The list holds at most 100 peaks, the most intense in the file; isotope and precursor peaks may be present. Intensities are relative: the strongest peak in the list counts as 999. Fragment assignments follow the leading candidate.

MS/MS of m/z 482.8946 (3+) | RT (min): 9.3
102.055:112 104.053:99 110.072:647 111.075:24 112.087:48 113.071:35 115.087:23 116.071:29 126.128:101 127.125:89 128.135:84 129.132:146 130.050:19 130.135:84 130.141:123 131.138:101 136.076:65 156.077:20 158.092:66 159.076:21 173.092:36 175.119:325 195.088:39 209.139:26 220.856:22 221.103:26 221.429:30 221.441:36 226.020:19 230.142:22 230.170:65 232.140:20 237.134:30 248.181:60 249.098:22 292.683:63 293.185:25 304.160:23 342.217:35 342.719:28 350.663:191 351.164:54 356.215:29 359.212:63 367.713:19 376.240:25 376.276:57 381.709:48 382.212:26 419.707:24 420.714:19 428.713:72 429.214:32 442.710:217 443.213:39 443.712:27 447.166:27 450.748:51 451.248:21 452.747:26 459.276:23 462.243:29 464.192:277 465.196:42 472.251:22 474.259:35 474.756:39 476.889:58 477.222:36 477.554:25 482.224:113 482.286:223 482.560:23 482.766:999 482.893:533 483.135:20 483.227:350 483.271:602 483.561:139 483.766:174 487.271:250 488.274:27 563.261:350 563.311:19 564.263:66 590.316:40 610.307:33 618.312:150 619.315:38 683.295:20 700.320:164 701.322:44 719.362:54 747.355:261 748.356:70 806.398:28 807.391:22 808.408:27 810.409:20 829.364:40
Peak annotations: y1 +R 175.119; y2 +E 304.160; y3 +C(cam) 464.192; y4 +V 563.261; y5 +H 700.320; y5++ 350.663; y6 +E 829.364; b1 +(tmt)-E 359.212; b2 +Q 487.271; b3 +M 618.312; b4 +E 747.355; b5++ +H 442.710; y1-NH3 158.092; y3-NH3 447.166; y5-NH3 683.295; a2 459.276; a3 590.316; a4 719.362; p-H2O+++ 476.889; p+++ 482.893; internal HV-CO 209.139; internal HV 237.134; Imm-E 102.055; Imm-M 104.053; Imm-H 110.072; Imm-R-NH3 112.087; cleaved tag 230.170; reporter 126.128; reporter 127.125; reporter 128.135; reporter 129.132; reporter 130.135; reporter 130.141; reporter 131.138; Imm-H iso1 111.075; y5++ iso1 351.164; b5++ iso1 443.213; b5++ iso2 443.712; y3 iso1 465.196; p-H2O+++ iso1 477.222; p-H2O+++ iso2 477.554; p+++ iso1 483.227; p+++ iso2 483.561; b2 iso1 488.274; y4 iso1 564.263; b3 iso1 619.315; y5 iso1 701.322; b4 iso1 748.356
Match: (tmt)-EQMEHVC(cam)ER
Estimated confidence: 0.99
Mods: a TMT 6/10/11-plex tag on the N-terminus and carbamidomethylation on C7; Molecular formula: C55[13C]4H96N17[15N]O20S2; Matched intensity: 62%; Backbone bonds with an ion: 8 of 8; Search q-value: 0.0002; Organism: Oceanidesulfovibrio marinus; Order not shown by the fragments: none

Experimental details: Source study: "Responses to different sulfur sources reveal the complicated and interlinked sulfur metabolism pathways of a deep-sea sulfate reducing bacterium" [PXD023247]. The sample material stems from Oceanidesulfovibrio marinus. Proteins were subjected to digestion with trypsin. The peptide ions were fragmented by HCD; the mass spectrometer was Q Exactive Plus.